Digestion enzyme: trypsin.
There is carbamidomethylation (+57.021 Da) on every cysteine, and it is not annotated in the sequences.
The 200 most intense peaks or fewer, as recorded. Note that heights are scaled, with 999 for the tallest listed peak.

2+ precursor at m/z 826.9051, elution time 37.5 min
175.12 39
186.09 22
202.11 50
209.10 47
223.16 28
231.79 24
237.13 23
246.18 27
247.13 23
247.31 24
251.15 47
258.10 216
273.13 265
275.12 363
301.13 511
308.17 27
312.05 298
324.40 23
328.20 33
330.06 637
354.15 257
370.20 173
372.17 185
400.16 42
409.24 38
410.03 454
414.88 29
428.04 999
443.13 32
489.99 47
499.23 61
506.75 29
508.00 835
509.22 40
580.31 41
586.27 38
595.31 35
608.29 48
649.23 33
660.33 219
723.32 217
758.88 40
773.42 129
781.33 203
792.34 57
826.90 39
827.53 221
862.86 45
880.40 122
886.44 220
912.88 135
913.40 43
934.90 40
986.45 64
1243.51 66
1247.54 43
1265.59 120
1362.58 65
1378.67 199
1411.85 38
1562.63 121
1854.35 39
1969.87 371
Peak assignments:
- 247.13: a2
- 275.12: b2
- 328.20: y3-H2O
- 370.20: b3-H2O
- 660.33: y6
- 773.42: y7
- 781.33: b6
- 826.90: p^2
- 880.40: b7
- 1265.59: y11
- 1378.67: y12
Assignment: HHLDDYVIGQEQAK
Confidence: 0.90
Mods: none
Calculated monoisotopic mass: 1651.7954 Da
Mass error: +0.1 ppm
Matched intensity: 18%
Bond coverage: 5 of 13
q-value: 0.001
Precursor neutral mass: 1651.796 Da
Order not fixed by the main ion series: D4-Y6, G9-K14